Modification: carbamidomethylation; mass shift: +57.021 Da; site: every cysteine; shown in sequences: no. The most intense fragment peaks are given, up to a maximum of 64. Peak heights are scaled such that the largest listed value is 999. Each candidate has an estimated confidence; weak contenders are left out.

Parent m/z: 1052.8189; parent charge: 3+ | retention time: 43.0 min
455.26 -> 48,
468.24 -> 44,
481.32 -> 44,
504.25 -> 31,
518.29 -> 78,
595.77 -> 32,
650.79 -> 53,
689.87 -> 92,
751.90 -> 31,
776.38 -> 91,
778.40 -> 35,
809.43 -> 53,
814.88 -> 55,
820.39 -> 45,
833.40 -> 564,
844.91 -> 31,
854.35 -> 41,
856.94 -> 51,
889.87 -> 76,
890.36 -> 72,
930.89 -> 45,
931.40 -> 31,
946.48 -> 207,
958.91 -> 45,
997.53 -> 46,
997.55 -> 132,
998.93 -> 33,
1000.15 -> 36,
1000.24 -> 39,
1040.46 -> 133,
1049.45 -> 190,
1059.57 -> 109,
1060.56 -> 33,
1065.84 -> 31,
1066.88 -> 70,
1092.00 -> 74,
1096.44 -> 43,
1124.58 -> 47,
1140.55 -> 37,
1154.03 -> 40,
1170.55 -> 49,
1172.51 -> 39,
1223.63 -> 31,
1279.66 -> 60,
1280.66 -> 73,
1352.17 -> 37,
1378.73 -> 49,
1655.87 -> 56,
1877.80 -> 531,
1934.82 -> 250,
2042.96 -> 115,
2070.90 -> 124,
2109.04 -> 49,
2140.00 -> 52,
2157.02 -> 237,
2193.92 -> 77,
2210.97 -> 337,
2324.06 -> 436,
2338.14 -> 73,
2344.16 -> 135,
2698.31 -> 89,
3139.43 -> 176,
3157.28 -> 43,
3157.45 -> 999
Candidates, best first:
- MGIHGNATCVMQYDEAVGYLIGEENSGLK - 90%
Precursor error: -0.4 ppm; Intensity explained: 51%; Cleavages seen: 11 of 28; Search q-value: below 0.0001; Protein match: 3-methylmercaptopropionyl-CoA dehydrogenase (CCNA_00078, A0A0H3C3Q3); Species: Caulobacter vibrioides; Neutral mass: 3155.435 Da
Fragment annotation: y5 518.29, y7 776.38, y8 833.40, y9 946.48, y10 1059.57, y12 1279.66, y13 1378.73, y13^2 689.87, b11 1172.51, b12^2 650.79, b15^2 854.35, b16^2 889.87, b17 1877.80, b18 1934.82, b19^2 1049.45, b20 2210.97, b21 2324.06, b17-NH3^2 930.89, b18-H2O^2 958.91, b19-H2O^2 1040.46, b20-NH3 2193.92, b21-NH3^2 1154.03, y12 iso1 1280.66
Likely interfering peptide: VNLQPADAPAFETSGPFGDQIPAGGDNLVVR (3+), giving y10 997.55, b11 1124.58, b20 2042.96, y23 2344.16, y27 2698.31

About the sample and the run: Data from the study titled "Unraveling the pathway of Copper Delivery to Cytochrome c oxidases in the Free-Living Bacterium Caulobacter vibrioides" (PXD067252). This one is from Caulobacter vibrioides NA1000. Experimental condition: strain: NA1000; material: whole cells. The peptides result from digestion with trypsin. What were the spectra measured on? timsTOF Pro.